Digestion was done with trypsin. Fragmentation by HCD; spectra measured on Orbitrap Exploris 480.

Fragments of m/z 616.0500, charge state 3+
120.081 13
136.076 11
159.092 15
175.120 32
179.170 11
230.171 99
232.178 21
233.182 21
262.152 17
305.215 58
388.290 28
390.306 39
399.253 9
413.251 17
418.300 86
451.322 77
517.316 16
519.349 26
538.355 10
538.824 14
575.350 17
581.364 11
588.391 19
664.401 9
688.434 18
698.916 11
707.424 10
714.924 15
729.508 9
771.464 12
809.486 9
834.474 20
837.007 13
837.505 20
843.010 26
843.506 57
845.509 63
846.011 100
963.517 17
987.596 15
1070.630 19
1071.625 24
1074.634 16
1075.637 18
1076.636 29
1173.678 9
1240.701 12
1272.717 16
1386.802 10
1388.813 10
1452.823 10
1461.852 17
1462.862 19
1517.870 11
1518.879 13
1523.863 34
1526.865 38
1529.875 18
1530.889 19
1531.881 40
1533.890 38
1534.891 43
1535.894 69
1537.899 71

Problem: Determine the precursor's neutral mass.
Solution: A neutral mass of 1845.128 Da follows from (m/z − 1.00728) × 3.

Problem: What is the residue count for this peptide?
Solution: Number of residues: 7.

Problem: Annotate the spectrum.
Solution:
451.322,y1 +K(tmtpro)
664.401,y5 2+
714.924,y6 2+ +T
418.300,b1 +(tmtpro)-L
519.349,b2 +T
834.474,b4 +WE
963.517,b5 +E
390.306,a1
159.092,imm(W)
305.215,cleaved tag

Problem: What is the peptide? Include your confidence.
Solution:
* (tmtpro)-LTWEEK(tmtpro)K(tmtpro) (confidence 95%)

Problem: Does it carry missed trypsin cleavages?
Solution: n = 1; after K6.

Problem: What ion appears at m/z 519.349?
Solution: The signal at m/z 519.349 corresponds to b2, namely the first 2 residues (LT), charge 1+.